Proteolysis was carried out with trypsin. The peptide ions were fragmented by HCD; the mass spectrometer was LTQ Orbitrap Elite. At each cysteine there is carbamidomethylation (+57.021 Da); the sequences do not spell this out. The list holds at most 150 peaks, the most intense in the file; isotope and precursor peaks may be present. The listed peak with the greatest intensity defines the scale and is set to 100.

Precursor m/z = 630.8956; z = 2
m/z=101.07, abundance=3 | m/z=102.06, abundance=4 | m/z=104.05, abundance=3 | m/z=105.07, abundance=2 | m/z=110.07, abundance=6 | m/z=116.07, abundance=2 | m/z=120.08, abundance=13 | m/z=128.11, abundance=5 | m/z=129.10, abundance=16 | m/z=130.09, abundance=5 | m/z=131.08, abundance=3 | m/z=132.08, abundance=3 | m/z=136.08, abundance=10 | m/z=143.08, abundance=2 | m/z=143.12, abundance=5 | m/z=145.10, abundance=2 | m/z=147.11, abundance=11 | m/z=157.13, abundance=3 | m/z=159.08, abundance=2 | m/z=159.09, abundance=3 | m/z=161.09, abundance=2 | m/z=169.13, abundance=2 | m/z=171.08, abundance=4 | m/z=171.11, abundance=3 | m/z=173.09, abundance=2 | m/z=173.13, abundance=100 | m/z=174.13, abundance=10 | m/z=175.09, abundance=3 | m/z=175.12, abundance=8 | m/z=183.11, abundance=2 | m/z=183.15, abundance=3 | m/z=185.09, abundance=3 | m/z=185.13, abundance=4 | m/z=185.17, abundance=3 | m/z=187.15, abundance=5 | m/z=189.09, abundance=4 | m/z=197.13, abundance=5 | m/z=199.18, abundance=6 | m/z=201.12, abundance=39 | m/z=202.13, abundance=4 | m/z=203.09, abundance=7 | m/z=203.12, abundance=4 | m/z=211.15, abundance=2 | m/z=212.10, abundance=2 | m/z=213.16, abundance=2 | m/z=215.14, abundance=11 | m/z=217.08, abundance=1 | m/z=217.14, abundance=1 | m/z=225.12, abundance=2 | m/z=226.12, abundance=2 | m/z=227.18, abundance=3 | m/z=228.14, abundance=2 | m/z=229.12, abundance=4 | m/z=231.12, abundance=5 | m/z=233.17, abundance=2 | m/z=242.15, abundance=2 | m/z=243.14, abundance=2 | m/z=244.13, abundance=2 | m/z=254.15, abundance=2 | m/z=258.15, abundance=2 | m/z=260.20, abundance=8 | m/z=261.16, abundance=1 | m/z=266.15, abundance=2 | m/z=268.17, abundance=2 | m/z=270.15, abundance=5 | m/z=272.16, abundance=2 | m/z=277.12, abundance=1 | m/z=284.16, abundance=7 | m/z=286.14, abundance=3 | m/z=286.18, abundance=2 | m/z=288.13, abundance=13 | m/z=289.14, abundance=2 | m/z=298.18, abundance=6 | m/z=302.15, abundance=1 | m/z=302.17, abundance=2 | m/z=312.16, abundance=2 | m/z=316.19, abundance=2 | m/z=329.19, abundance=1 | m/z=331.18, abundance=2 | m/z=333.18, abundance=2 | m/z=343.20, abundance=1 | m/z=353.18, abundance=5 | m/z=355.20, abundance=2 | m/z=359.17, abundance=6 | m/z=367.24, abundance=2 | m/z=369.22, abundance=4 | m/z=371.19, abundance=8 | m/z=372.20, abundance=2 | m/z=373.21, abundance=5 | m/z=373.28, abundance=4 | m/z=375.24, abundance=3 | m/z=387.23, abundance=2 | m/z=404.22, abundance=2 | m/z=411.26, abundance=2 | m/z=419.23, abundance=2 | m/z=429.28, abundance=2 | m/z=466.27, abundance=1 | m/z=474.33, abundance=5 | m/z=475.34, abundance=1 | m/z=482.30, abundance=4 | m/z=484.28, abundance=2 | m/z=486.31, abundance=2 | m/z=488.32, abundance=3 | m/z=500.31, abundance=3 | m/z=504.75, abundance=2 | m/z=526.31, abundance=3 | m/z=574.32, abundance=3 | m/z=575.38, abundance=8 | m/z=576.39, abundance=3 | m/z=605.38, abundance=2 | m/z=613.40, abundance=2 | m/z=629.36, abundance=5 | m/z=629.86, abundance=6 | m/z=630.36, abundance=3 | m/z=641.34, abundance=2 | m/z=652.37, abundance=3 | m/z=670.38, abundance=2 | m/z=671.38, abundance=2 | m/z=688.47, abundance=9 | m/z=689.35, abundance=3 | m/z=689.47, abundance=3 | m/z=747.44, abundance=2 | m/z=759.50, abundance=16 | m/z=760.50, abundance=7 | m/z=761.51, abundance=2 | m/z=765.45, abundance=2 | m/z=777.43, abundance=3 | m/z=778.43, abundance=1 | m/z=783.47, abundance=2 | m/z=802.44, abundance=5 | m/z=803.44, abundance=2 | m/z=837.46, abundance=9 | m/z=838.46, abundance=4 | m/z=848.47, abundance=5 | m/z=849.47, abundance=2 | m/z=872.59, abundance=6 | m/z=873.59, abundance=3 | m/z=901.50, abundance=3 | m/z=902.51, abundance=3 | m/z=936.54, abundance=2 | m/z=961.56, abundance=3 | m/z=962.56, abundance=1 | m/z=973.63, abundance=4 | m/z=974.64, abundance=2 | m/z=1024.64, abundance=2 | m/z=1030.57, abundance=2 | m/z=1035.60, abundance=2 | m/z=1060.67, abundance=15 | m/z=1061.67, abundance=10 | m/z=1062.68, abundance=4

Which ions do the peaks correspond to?
147.11: y1 +K | 260.20: y2 +L | 373.28: y3 +L | 474.33: y4 +T | 575.38: y5 +T | 688.47: y6 +I | 759.50: y7 +A | 872.59: y8 +L | 973.63: y9 +T | 1060.67: y10 +S | 201.12: b2 +SI | 129.10: y1-H2O | 130.09: y1-NH3 | 183.11: b2-H2O | 270.15: b3-H2O | 371.19: b4-H2O | 484.28: b5-H2O | 173.13: a2 | 157.13: internal-LA-CO | 161.09: internal-ST-CO | 171.08: internal-ST-H2O | 185.13: internal-LA | 187.15: internal-TL-CO | 189.09: internal-ST | 197.13: internal-TL-H2O | 199.18: internal-LL-CO | 215.14: internal-TL | 227.18: internal-LL | 268.17: internal-TLA-H2O | 284.16: internal-IST-H2O | 286.18: internal-TLA | 298.18: internal-ITT-H2O | 302.17: internal-IST | 316.19: internal-ITT | 373.21: internal-STLA | 387.23: internal-AITT | 429.28: internal-ITTL | 174.13: a2 isotope | 202.13: b2 isotope | 372.20: b4-H2O isotope | 475.34: y4 isotope | 576.39: y5 isotope | 689.47: y6 isotope | 760.50: y7 isotope | 761.51: y7 2nd isotope | 873.59: y8 isotope | 1061.67: y10 isotope | 1062.68: y10 2nd isotope

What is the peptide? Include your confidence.
SISTLAITTLLK (99%)

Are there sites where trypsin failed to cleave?
None.

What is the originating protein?
Coatomer subunit gamma (SEC21, A0A1D8PDE3), residues 362 to 373.

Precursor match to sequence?
We calculate m/z 630.8923, so the error is +5.2 ppm.